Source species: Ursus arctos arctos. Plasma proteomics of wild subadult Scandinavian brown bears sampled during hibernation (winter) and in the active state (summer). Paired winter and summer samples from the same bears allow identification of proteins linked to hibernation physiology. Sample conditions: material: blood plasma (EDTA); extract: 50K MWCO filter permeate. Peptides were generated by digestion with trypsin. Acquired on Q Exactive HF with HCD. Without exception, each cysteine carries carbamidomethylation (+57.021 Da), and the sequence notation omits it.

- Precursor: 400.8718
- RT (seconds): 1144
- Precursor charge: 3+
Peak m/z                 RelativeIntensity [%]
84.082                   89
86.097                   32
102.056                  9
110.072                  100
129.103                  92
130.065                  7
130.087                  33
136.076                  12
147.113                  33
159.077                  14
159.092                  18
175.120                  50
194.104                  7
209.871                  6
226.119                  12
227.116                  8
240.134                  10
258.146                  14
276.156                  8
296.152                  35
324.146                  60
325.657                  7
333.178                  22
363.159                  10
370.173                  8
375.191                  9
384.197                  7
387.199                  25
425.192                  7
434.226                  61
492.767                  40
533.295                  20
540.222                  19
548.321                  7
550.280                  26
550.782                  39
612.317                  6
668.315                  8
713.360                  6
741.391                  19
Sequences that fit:
  HWTN(deam)KVTGEK | 98%
Mods: deamidation on N4
Elemental formula: C53H81N15O17
Monoisotopic mass: 1199.5935 Da
Mass error: +0.1 ppm
Annotation: 147.113 (y1) | 276.156 (y2) | 333.178 (y3) | 434.226 (y4) | 533.295 (y5) | 324.146 (b2) | 425.192 (b3) | 540.222 (b4) | 668.315 (b5) | 384.197 (b6++) | 129.103 (y1-H2O) | 130.087 (y1-NH3) | 258.146 (y2-H2O) | 325.657 (b5-H2O++) | 375.191 (b6-H2O++) | 296.152 (a2) | 159.077 (TG internal) | 84.082 (imm(K-NH3)) | 102.056 (imm(E)) | 110.072 (imm(H)) | 159.092 (imm(W))